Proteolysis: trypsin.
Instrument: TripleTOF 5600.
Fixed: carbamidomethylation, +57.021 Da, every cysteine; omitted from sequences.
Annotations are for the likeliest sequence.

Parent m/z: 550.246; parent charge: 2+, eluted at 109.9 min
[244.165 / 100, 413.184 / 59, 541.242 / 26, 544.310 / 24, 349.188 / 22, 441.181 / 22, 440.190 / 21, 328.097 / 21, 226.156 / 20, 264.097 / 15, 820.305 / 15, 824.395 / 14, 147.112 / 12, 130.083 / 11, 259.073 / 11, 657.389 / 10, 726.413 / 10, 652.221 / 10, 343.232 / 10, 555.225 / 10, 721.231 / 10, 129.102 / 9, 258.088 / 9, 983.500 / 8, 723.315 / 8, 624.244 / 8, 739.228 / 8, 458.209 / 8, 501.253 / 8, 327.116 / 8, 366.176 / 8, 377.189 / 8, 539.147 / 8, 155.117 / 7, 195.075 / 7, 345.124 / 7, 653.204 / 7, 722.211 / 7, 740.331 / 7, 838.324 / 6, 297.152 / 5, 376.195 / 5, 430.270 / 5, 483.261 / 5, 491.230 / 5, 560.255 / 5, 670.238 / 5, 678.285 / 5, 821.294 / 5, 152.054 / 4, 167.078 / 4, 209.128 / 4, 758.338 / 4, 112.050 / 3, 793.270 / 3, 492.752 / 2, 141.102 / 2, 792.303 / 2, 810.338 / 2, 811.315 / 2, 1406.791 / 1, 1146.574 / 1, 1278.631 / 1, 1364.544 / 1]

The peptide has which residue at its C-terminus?
Lysine (K)

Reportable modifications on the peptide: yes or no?
Yes, specifically oxidation on M2 and phosphorylation on S3.

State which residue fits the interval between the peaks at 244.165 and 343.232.
A gap of 99.067 fits valine (V), residue mass 99.068.

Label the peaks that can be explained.
147.112 y1
244.165 y2
343.232 y3
430.270 y4
544.310 y5
657.389 y6
824.395 y7
670.238 b5
129.102 y1-H2O
226.156 y2-H2O
726.413 y7-H3PO4
258.088 b2-H2O
259.073 b2-NH3
345.124 b3-H3PO4
458.209 b4-H3PO4
539.147 b4-NH3
652.221 b5-H2O
653.204 b5-NH3
758.338 b7-H3PO4
838.324 b7-H2O
501.253 precursor-H3PO4++
541.242 precursor-H2O++

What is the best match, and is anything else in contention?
{"QM(+15.99)S(+79.97)INSVPK": "99%"}

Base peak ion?
Peak at m/z 244.165, assigned y2: the last 2 residues (PK), charge 1+.

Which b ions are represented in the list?
b5.